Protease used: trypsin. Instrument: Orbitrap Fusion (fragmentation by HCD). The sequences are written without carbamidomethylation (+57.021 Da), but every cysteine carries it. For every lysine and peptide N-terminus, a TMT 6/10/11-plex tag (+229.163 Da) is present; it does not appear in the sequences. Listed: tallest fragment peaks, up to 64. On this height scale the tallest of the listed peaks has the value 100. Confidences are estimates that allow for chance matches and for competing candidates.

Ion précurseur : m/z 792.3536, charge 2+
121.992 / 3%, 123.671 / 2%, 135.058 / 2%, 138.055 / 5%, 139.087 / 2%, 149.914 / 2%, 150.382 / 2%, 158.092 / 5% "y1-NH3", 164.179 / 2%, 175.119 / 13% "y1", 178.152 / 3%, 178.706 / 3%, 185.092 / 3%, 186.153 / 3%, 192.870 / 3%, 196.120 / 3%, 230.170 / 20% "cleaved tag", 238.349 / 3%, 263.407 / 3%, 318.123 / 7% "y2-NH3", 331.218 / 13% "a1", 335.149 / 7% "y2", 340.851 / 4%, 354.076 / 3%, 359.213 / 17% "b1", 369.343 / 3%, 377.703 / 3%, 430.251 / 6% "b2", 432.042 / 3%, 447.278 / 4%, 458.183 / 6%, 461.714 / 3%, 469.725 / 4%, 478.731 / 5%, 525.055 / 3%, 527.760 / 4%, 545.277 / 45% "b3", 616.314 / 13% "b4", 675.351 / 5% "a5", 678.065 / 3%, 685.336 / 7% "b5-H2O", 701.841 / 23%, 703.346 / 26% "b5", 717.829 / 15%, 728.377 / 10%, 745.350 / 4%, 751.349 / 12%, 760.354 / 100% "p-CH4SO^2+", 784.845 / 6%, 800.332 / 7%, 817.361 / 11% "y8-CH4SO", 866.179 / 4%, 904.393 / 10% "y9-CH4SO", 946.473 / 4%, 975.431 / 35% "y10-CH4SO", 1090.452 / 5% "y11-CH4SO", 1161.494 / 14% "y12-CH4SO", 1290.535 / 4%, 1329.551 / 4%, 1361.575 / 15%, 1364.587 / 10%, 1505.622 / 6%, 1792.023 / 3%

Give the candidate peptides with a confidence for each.
EADASPSSAGM[+15.9949]CR
Conf.: very strong

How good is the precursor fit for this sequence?
With a calculated m/z of 792.3532, the error comes to +0.5 ppm.

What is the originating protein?
Nuclear pore complex protein Nup85 (Nup85, Q4QQS8), residues 219 to 231 (not unique: other genes encoding it, 1).